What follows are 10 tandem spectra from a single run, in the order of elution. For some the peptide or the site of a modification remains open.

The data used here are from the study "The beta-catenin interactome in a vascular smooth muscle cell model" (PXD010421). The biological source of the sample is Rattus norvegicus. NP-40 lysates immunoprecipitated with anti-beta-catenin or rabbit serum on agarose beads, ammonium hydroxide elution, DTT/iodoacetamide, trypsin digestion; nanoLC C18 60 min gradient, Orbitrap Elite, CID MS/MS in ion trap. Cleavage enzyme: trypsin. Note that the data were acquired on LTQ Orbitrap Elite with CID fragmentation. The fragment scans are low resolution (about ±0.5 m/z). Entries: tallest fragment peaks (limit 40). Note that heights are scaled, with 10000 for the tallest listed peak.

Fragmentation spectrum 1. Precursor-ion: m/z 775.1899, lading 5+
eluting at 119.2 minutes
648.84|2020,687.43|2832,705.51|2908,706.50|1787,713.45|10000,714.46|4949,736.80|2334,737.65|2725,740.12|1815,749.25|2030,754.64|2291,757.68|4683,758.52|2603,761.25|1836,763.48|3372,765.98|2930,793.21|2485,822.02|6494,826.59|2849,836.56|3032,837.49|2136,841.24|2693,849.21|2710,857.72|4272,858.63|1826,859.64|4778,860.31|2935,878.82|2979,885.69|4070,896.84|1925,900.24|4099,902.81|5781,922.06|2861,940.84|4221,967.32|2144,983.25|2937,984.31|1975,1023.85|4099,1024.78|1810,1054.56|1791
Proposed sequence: (cam)-DYIHINIGALELSANHNILQIVDVC(cam)HDVEKDEK, probability 15% / DYIH(cam)INIGALELSANHNILQIVDVC(cam)HDVEKDEK, probability 10%
The doubt is over which residue is modified.
Precursor neutral mass: 3870.913 Da
Fragment matches, assuming the first:
* 648.84 = b11++
* 687.43 = y11++
* 705.51 = b12++
* 822.02 = y21+++
* 859.64 = y22+++
* 902.81 = y23+++
* 967.32 = b17++
* 1023.85 = b18++
* 1054.56 = b9

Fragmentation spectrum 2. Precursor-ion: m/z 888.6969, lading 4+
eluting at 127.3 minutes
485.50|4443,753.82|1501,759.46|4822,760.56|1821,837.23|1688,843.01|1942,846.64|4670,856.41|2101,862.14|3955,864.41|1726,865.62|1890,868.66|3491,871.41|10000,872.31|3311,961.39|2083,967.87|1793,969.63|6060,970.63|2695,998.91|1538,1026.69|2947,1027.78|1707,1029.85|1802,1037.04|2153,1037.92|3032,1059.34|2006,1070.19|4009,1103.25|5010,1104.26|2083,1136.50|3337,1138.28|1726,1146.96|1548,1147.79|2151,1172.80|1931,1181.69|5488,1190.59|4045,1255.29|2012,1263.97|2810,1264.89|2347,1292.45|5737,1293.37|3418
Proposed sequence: LFVGGLNFNTDEQALEDH(cam)FSSFGPISEVVVVK, probability 20% / LFVGGLNFNTDEQALE(cam)DHFSSFGPISEVVVVK, probability 10% / LFVGGLNFNTDEQALED(cam)HFSSFGPISEVVVVK, probability 5%
The doubt is over which residue is modified.
Precursor neutral mass: 3550.758 Da
Fragment matches, assuming the first:
* 485.50 = y9++
* 759.46 = y7
* 760.56 = y7 iso1
* 864.41 = y23+++
* 969.63 = y9
* 970.63 = y9 iso1
* 1026.69 = y10
* 1027.78 = y10 iso1
* 1029.85 = b18++
* 1059.34 = y19++
* 1103.25 = b19++
* 1146.96 = b20++ or y31+++
* 1263.97 = b22++
* 1292.45 = b23++

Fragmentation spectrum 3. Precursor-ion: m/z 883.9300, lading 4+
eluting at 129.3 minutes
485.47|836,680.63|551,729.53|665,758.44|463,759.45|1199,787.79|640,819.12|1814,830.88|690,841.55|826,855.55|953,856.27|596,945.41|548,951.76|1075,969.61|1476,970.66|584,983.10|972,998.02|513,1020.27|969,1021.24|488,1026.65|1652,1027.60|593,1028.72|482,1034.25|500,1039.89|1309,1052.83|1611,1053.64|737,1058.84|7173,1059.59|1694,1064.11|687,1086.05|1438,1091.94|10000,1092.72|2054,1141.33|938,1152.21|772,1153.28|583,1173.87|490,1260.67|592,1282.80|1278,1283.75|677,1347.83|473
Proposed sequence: LFVGGLNFNTDEQALEDHFSSFGPISEVVVVK, carrying a calcium ion in place of two protons (+37.947 Da) at an undetermined site, probability 40%
Precursor neutral mass: 3531.691 Da
Fragment matches:
* 485.47 = y9++
* 759.45 = y7
* 855.55 = y8-NH3
* 945.41 = b9-NH3
* 951.76 = b17++
* 969.61 = y9
* 970.66 = y9 iso1
* 983.10 = y26+++
* 1020.27 = b18++
* 1026.65 = y10
* 1027.60 = y10 iso1
* 1039.89 = y28+++
* 1052.83 = y29-H2O+++ or y29-NH3+++
* 1058.84 = y29+++
* 1091.94 = y30+++
* 1173.87 = y11
* 1260.67 = y12
* 1282.80 = b23++
* 1347.83 = y13

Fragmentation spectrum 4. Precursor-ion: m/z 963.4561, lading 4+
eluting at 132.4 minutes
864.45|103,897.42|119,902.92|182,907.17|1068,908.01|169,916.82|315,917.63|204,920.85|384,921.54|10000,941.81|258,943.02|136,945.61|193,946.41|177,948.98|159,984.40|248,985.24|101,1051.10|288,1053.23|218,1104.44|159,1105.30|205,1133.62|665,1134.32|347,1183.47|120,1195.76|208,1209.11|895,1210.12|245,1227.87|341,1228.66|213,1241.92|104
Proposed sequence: GLPWSC(cam)SIEDVQNFLSDC(cam)TIHDGVAGVH(cam)FIYTR, probability 10% / GLPWSC(cam)SIEDVQNFLSDC(cam)TIH(cam)DGVAGVHFIYTR, probability 10% / (cam)-GLPWSC(cam)SIEDVQNFLSDC(cam)TIHDGVAGVHFIYTR, probability 5%
The doubt is over which residue is modified.
Precursor neutral mass: 3849.795 Da
Fragment matches, assuming the first:
* 1053.23 = y18++

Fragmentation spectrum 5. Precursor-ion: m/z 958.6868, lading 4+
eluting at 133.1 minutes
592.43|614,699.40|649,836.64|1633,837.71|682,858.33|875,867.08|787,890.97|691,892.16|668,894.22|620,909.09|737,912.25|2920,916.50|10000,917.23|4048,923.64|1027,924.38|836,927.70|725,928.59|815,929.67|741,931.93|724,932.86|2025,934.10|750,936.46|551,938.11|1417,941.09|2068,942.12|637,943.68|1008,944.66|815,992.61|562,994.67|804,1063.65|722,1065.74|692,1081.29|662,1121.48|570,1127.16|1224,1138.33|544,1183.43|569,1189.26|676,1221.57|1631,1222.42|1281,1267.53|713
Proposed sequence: GLPWSC(cam)SIEDVQNFLSDC(cam)TIHDGVAGVHFIYTR with a calcium ion in place of two protons (+37.947 Da) (unlocalised), probability 40%
Precursor neutral mass: 3830.718 Da
Fragment matches:
* 699.40 = y5
* 836.64 = y6 or b14++
* 916.50 = y24-H2O+++ or y24-NH3+++
* 923.64 = y16++
* 936.46 = b16++
* 992.61 = y8
* 1063.65 = y9
* 1081.29 = y19++
* 1127.16 = y29+++
* 1183.43 = b10
* 1221.57 = y31+++

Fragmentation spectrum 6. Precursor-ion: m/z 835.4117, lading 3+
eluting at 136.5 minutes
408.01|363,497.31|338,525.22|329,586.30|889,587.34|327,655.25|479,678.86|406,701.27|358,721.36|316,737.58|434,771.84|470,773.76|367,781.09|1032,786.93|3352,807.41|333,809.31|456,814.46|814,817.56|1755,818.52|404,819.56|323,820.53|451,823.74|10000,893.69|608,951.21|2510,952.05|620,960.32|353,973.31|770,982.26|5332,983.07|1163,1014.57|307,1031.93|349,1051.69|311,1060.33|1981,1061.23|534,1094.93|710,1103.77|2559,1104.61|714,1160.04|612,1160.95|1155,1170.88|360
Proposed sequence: QGLSGVPILSEEELSLLDEFYK plus a potassium ion in place of a proton (+37.956 Da), site not determined, probability 90%
Precursor neutral mass: 2503.213 Da
Fragment matches:
* 525.22 = b6-NH3
* 586.30 = y4
* 587.34 = y4 iso1
* 701.27 = y5
* 814.46 = y6
* 820.53 = y13++
* 951.21 = b18-H2O++
* 982.26 = y16++
* 1014.57 = y8
* 1060.33 = y18++
* 1103.77 = y19++
* 1160.04 = y20++

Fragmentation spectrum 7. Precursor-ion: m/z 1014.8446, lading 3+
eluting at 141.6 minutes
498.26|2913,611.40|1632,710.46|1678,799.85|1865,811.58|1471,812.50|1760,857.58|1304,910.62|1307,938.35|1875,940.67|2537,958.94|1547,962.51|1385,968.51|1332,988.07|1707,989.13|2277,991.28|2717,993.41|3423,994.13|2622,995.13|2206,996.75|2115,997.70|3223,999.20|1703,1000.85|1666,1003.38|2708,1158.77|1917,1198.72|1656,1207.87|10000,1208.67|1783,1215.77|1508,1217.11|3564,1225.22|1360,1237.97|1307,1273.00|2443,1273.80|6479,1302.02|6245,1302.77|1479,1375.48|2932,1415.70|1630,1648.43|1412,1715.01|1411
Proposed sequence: (cam)-TGPAATTLSDTAAAESLVDSSEVTVIGFFK, probability 35%
Precursor neutral mass: 3041.512 Da
Fragment matches:
* 498.26 = y4
* 611.40 = y5
* 710.46 = y6
* 811.58 = y7
* 857.58 = b9
* 910.62 = y8
* 958.94 = b20++
* 993.41 = b21-H2O++
* 1207.87 = b25-H2O++
* 1215.77 = b13
* 1273.00 = b26++
* 1302.02 = b27++
* 1375.48 = b28++
* 1415.70 = b15
* 1715.01 = b18

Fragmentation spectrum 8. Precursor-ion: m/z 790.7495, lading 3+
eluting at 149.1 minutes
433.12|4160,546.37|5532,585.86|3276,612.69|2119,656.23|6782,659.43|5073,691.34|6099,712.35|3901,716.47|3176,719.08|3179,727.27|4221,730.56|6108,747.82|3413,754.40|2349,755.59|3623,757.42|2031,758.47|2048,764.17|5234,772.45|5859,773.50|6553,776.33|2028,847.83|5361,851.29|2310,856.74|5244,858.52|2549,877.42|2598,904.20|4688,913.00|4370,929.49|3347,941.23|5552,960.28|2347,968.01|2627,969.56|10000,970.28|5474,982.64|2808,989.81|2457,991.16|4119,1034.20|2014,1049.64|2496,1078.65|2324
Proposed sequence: (cam)-DGADIHSDLFISIAQAILGGTAK, probability 25% / DGADIH(cam)SDLFISIAQAILGGTAK, probability 5%
The doubt is over which residue is modified.
Precursor neutral mass: 2369.227 Da
Fragment matches, assuming the first:
* 433.12 = y5
* 546.37 = y6
* 659.43 = y7
* 730.56 = y8
* 856.74 = b16++
* 858.52 = y9
* 913.00 = b17++
* 929.49 = y10
* 969.56 = b18++

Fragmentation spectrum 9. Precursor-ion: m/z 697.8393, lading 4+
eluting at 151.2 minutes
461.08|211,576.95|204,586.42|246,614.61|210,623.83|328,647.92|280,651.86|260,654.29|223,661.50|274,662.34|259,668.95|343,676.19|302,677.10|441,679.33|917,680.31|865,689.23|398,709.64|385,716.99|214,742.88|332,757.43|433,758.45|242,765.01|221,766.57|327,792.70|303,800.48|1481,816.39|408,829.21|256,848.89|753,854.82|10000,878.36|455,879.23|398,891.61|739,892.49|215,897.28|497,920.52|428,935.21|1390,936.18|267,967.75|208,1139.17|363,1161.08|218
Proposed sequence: VQYTAYEEGVHLVEVLYDEVAVPK, carrying a calcium ion in place of two protons (+37.947 Da) at an undetermined site, probability 40%
Precursor neutral mass: 2787.328 Da
Fragment matches:
* 757.43 = y7
* 758.45 = y7 iso1
* 800.48 = y21+++
* 854.82 = y22+++
* 878.36 = b15++
* 920.52 = y8
* 935.21 = b16++

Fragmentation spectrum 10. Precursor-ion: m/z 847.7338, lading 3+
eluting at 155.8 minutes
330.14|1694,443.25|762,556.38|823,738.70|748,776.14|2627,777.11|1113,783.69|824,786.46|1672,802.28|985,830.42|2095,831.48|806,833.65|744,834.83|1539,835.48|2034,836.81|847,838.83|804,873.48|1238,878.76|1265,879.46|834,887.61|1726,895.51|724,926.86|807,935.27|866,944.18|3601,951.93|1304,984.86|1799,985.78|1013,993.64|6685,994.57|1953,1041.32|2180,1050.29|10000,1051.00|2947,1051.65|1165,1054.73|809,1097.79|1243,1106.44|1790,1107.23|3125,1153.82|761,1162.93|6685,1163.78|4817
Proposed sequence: TDLLIVLSDVEGLFDSPPGSDDAK plus a calcium ion in place of two protons (+37.947 Da), site not determined, probability 40%
Precursor neutral mass: 2540.180 Da
Fragment matches:
* 330.14 = b3
* 443.25 = b4
* 556.38 = b5
* 786.46 = y8 or y15++
* 834.83 = b15++ or y16-H2O++
* 873.48 = y9
* 878.76 = b16++ or y17-H2O++
* 887.61 = y17++
* 926.86 = b17++
* 944.18 = y18++
* 993.64 = y19++
* 1050.29 = y20++
* 1051.65 = b10-H2O
* 1097.79 = y21-H2O++
* 1106.44 = y21++
* 1153.82 = b22-H2O++
* 1162.93 = b22++ or y22++